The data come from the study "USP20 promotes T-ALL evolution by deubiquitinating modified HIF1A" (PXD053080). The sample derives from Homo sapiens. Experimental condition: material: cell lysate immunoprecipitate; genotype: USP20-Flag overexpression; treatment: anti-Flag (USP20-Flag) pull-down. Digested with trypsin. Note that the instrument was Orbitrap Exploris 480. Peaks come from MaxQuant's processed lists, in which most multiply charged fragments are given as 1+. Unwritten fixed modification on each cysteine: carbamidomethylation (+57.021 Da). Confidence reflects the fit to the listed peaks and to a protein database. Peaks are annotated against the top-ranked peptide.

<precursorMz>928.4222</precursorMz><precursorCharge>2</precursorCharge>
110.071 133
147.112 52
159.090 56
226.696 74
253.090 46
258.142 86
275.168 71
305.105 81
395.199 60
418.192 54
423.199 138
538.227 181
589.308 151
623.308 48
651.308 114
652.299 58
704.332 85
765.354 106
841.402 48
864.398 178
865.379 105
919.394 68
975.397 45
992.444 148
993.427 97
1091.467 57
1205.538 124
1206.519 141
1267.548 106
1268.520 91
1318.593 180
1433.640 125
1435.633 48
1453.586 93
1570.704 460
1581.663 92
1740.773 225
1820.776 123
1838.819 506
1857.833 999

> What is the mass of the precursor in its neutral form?
Mass (neutral) 1854.830 Da, computed as (m/z − 1.00728) × 2.

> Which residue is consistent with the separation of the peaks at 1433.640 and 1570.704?
Taking the difference yields 137.064, in agreement with histidine (H), residue mass 137.059.

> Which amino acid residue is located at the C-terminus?
K = lysine.

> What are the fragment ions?
147.112: y(1) | 275.168: y(2) | 589.308: y(4) | 704.332: y(5) | 992.444: y(7) | 1205.538: y(9) | 1433.640: y(11) | 1570.704: y(12) | 423.199: b(4) | 538.227: b(5) | 651.308: b(6) | 765.354: b(7) | 1267.548: b(11) | 1581.663: b(13) | 975.397: y(7)-NH3 | 1435.633: b(12)-H2O | 258.142: a(3) | 253.090: int HD | 110.071: imm. H | 159.090: imm. W

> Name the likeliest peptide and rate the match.
DGLHDLNVQCDWQQK (high, 99%)

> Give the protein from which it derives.
E3 ubiquitin-protein ligase HERC2 (HERC2, O95714), residues 2600 to 2614.

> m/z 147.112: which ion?
m/z 147.112 is y(1): the last residue (K), charge 1+.

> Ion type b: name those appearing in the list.
b4, b5, b6, b7, b11 and b13.